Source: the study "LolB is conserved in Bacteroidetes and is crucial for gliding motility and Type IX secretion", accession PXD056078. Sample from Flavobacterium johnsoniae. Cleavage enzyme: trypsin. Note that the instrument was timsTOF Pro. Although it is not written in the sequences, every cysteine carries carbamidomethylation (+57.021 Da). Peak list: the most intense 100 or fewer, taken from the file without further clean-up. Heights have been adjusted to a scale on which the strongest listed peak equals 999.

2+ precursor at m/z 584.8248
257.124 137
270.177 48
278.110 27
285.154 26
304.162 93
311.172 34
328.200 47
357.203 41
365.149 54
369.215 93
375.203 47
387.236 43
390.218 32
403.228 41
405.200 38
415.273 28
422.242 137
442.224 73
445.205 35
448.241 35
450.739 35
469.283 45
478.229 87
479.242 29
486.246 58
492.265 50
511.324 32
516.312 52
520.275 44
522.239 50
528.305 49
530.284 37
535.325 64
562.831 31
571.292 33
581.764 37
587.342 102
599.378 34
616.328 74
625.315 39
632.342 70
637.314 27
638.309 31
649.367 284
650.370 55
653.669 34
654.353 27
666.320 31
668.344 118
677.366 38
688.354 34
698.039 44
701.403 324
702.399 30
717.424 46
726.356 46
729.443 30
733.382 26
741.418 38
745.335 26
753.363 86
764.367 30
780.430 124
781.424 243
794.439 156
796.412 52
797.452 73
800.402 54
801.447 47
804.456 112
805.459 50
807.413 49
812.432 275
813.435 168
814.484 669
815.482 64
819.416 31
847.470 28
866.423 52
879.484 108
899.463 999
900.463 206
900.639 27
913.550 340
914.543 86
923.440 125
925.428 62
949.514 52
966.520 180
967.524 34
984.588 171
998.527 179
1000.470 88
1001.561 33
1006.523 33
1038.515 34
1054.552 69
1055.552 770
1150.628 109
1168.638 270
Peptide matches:
1) IGVSYNLFQK (confidence 0.99)
PTMs: none | Precursor mass error: +5.3 ppm | Bond coverage: 7 of 9 | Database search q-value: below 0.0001 | Order taken from the database: F8-K10
Identified fragments:
270.177 → b3+
375.203 → int. NLF
422.242 → y3+
478.229 → int. SYNL
520.275 → b5+
535.325 → y4+
632.342 → y5-NH3+
649.367 → y5+
650.370 → y5+ iso1
812.432 → y6+
813.435 → y6+ iso1
899.463 → y7+
900.463 → y7+ iso1
998.527 → y8+
1038.515 → y9-NH3+
1055.552 → y9+
1168.638 → parent+
Looks chimeric with: ANAVLNALVER, 2+, precursor 585.33. Ions: b3+ 257.124, y2+ 304.162, y3+ 403.228, y4+ 516.312, b7+ 654.353, y7+ 814.484, y8+ 913.550, y9+ 984.588